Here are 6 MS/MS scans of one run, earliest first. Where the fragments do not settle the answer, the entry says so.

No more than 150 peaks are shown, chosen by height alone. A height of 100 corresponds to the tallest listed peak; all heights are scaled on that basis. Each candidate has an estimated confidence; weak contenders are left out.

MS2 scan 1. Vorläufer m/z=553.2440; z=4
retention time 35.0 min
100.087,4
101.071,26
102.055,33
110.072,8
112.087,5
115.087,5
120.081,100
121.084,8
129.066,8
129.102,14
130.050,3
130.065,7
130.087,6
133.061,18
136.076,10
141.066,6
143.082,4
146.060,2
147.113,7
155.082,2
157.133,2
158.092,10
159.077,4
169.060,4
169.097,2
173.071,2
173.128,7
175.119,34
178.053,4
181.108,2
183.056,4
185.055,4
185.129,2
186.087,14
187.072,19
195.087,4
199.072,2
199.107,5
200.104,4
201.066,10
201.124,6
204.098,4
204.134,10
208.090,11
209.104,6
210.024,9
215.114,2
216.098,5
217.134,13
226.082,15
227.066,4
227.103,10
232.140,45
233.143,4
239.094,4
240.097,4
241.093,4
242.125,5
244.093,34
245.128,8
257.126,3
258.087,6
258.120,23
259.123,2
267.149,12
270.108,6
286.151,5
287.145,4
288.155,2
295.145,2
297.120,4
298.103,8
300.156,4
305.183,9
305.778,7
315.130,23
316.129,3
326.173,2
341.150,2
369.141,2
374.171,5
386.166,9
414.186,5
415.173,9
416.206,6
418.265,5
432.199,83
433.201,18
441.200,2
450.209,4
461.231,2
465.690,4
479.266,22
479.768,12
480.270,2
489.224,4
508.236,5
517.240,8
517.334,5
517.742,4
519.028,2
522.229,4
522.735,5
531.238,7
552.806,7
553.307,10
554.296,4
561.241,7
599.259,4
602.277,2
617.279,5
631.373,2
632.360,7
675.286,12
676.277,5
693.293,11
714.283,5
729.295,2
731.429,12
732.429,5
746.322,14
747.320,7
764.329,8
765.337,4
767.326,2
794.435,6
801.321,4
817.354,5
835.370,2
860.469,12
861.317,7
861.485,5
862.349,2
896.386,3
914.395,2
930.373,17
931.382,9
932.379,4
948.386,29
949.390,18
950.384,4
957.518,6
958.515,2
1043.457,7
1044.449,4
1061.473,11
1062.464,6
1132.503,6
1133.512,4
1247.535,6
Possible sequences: {"FFGHGAEDSLADQAANEW(diox)GR": "good, 90%"}
Mods: dioxidation on W18; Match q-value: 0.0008; Protein: Serum amyloid A-1 protein (SAA1, P0DJI8)
Fragment annotation:
ion	m/z
imm(Q)	101.071
imm(E)	102.055
imm(H)	110.072
imm(R-17)	112.087
imm(F)	120.081
imm(F) M+1	121.084
y1-17	158.092
y1	175.119
y2-17	215.114
y2	232.140
y2 M+1	233.143
int. AAN	257.126
a2	267.149
b2	295.145
int. LAD	300.156
int. ADQ	315.130
int. ADQA	386.166
y3-18	432.199
y3-18 M+1	433.201
y3	450.209
a4	461.231
b9-18(2+)	465.690
b4	489.224
b10-18(2+)	522.229
b10-18(2+) M+1	522.735
b10(2+)	531.238
y4-18	561.241
b6	617.279
y5-18	675.286
y5	693.293
b7	746.322
b7 M+1	747.320
y6	764.329
y6 M+1	765.337
y7-18	817.354
y7	835.370
b9-18	930.373
b9-18 M+1	931.382
b9-18 M+2	932.379
b9	948.386
b9 M+1	949.390
b10-18	1043.457
b10	1061.473
b11	1132.503
b11 M+1	1133.512
b12	1247.535

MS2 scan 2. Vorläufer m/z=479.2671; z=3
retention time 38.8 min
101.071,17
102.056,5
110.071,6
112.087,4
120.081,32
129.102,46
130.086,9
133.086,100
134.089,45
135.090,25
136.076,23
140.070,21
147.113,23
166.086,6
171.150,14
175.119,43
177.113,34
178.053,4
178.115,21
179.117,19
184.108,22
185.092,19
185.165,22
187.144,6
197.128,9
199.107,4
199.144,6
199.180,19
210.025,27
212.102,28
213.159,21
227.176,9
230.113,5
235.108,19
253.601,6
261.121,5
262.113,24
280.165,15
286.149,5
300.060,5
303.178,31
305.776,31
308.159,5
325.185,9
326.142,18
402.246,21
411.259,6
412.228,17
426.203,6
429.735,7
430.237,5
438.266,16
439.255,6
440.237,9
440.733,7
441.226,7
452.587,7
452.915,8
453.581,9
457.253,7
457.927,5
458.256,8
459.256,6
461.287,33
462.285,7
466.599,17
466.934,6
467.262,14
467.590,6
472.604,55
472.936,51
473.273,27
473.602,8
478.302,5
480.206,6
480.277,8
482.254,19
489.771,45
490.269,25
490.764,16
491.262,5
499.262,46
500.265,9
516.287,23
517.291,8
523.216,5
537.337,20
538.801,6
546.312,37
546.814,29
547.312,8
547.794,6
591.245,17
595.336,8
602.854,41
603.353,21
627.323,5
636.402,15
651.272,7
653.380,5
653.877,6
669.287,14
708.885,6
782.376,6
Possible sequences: {"QTIIVVLENVQR and an aluminium ion in place of three protons (+23.958 Da), position not fixed by the fragments": "good, 90%"}
Protein: Apolipoprotein B-100 (APOB, P04114)
Fragment annotation:
ion	m/z
a1	101.071
imm(R-17)	112.087
y1	175.119
b2-18	212.102
b2	230.113
y2-17	286.149
y2	303.178
b3-18	325.185
y5-18(2+)	326.142
y3	402.246
b4-18	438.266
b4-17	439.255
y7(2+)	441.226
int. VLE(al)N	480.206
y8-17(2+)	482.254
y8(2+)	490.764
y8(2+) M+1	491.262
y4-17	499.262
y4-17 M+1	500.265
y4	516.287
y4 M+1	517.291
b5-18	537.337
y10-17(2+)	595.336
b6-18	636.402
y5-18	651.272
y5	669.287
y6	782.376

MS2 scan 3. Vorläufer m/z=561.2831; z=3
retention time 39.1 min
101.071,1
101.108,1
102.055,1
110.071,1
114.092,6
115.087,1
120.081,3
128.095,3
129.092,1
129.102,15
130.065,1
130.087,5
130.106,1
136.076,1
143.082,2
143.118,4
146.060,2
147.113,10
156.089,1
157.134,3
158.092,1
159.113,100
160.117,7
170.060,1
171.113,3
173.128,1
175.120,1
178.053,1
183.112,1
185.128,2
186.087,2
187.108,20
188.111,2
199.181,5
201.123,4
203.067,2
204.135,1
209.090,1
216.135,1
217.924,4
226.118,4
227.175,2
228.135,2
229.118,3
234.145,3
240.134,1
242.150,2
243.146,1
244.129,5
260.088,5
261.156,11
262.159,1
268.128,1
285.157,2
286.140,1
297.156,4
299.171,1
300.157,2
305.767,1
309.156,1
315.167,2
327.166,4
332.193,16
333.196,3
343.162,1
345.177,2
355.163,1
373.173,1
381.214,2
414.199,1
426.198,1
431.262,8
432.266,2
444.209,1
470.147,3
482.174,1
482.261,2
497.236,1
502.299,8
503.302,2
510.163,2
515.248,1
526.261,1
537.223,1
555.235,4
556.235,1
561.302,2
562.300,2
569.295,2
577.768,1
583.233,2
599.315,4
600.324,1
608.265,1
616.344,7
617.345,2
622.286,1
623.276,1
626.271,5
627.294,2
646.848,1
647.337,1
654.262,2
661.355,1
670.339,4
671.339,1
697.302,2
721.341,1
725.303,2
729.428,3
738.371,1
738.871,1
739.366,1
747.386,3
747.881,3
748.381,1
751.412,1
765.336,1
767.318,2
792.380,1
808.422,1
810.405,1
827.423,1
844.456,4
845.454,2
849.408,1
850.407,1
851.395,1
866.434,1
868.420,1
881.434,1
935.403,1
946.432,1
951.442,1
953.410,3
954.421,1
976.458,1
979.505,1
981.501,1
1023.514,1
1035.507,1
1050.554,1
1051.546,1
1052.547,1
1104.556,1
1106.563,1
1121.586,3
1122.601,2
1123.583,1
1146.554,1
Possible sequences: {"SVSDGIAALDLNAVANK with an aluminium ion in place of three protons (+23.958 Da) (unlocalised)": "good, 90%"}
Protein: Apolipoprotein B-100 (APOB, P04114)
Fragment annotation:
ion	m/z
imm(K)	101.108
int. AA-28	115.087
y1-18	129.102
y1-17	130.087
y1-18 M+1	130.106
int. AA	143.082
int. GI-28	143.118
y1	147.113
int. IA-28	157.134
int. NA-28	158.092
a2	159.113
a2 M+1	160.117
int. GI	171.113
int. IA	185.128
int. NA	186.087
b2	187.108
b2 M+1	188.111
int. LD-28	201.123
y4(2+)	216.135
int. LN	228.135
int. LD	229.118
int. GIA	242.150
y2-18	243.146
y2-17	244.129
y2	261.156
y2 M+1	262.159
int. NAV	285.157
int. LNA	299.171
y6-17(2+)	300.157
y3-17	315.167
y3	332.193
y3 M+1	333.196
int. DLN	343.162
int. DLNA	414.199
y4	431.262
y4 M+1	432.266
b5	470.147
y5	502.299
y5 M+1	503.302
a6	555.235
a6 M+1	556.235
b6	583.233
y6-17	599.315
y6-17 M+1	600.324
y6	616.344
y6 M+1	617.345
a7	626.271
b7	654.262
b8	725.303
y7	729.428
y15-18(2+)	739.366
y8-17	827.423
y8	844.456
y8 M+1	845.454
b10-18	935.403
b10	953.410
b10 M+1	954.421

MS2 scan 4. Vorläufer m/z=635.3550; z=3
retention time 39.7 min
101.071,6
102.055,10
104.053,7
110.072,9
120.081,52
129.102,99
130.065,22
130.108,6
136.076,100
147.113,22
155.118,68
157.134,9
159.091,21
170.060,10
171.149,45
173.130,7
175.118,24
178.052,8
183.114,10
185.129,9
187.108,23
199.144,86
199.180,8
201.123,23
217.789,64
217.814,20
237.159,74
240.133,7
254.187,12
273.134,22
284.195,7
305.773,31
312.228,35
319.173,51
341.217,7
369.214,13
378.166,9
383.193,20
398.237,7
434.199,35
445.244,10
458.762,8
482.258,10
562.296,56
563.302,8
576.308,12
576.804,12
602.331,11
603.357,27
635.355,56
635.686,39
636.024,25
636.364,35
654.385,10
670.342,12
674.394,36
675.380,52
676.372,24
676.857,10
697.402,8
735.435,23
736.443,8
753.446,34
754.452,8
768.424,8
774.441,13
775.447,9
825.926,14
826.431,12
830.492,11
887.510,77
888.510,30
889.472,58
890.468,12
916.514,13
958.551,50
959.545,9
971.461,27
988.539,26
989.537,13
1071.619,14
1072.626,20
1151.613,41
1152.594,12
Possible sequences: {"(+26)-VKDLATVYVDVLKDSGR": "fair, 80%", "none of these": "speculative, 20%"}
Fragment annotation:
ion	m/z
imm(Y)	136.076
int. LA-28	157.134
int. TV-28	173.130
y1	175.118
int. TV-18	183.114
int. LA	185.129
int. TV	201.123
b2-17	237.159
b2	254.187
y5-17(2+)	273.134
y3	319.173
a3	341.217
b3	369.214
int. YVD	378.166
y4	434.199
y8(2+)	445.244
b8(2+)	458.762
y5	562.296
y5 M+1	563.302
y10(2+)	576.308
p(3+)	635.355
p(3+) M+1	635.686
p(3+) M+2	636.024
p(3+) M+3	636.364
b6	654.385
y6	675.380
y12(2+)	676.372
b7-18	735.435
b7-18 M+1	736.443
b7	753.446
b7 M+1	754.452
y14(2+)	768.424
y7	774.441
y7 M+1	775.447
y15(2+)	825.926
y15(2+) M+1	826.431
y8	889.472
y8 M+1	890.468
b8	916.514
y9	988.539
y9 M+1	989.537
y10	1151.613

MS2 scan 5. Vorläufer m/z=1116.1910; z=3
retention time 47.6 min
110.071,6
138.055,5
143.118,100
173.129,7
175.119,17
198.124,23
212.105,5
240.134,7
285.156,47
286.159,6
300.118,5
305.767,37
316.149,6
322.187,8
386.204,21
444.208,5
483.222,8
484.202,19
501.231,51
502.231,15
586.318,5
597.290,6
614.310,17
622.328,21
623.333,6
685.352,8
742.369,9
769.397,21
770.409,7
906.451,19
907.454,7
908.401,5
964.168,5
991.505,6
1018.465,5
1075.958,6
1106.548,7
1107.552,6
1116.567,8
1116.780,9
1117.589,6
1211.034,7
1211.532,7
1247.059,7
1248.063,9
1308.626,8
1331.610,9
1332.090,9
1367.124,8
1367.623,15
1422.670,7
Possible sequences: {"(cam)-LNTDIAGLASAIDM(ox)STNYNSDSLHFSNVFR": "tentative, 40%", "none of these": "tentative, 60%"}
Fragment annotation:
ion	m/z
imm(H)	110.071
a1	143.118
y1	175.119
b2	285.156
b2 M+1	286.159
int. DSL	316.149
y2	322.187
b3	386.204
int. NTDI	444.208
b4-18	483.222
b4-17	484.202
b4	501.231
b4 M+1	502.231
a5	586.318
b5-17	597.290
b5	614.310
y5	622.328
y5 M+1	623.333
b6	685.352
b7	742.369
y6	769.397
y7	906.451
y7 M+1	907.454
y21(2+)	1211.034
y21(2+) M+1	1211.532
y11	1308.626
y24(2+)	1331.610
y25(2+)	1367.124
y25(2+) M+1	1367.623
y12	1422.670

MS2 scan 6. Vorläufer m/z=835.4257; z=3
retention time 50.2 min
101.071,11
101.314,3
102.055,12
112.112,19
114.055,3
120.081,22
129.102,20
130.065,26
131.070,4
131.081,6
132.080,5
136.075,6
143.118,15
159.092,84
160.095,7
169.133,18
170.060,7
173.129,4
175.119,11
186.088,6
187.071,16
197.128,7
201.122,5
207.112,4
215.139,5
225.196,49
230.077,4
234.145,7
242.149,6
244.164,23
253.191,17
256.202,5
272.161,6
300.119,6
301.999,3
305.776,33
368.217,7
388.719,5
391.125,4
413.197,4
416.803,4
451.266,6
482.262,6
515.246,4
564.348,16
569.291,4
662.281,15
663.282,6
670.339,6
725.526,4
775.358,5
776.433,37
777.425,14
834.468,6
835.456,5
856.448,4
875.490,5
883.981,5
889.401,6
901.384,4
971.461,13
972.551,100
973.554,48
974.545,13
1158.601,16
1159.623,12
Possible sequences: {"TID(cam)QM(ox)LNSELQWPVPDIYLR": "speculative, 25%", "(cam)-TIDQM(ox)LNSELQWPVPDIYLR": "speculative, 15%", "none of these": "tentative, 60%"}
The doubt is over which residue is modified.
Fragment annotation (first sequence):
ion	m/z
imm(Q)	101.071
imm(E)	102.055
imm(Y)	136.075
imm(W)	159.092
imm(W) M+1	160.095
y1	175.119
b2-18	197.128
b2	215.139
y6(2+)	388.719
y3	451.266
b4	515.246
y4	564.348
b5	662.281
b5 M+1	663.282
b6	775.358
y6	776.433
y14-18(2+)	856.448
y7	875.490
b7	889.401
y8	972.551
y8 M+1	973.554

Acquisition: Organism of origin: Homo sapiens. Recorded for this sample: material: HDL from plasma; clinical group: healthy control (potential kidney donor). The protein sample was treated with trypsin for digestion. The experiment used Q Exactive as its mass spectrometer.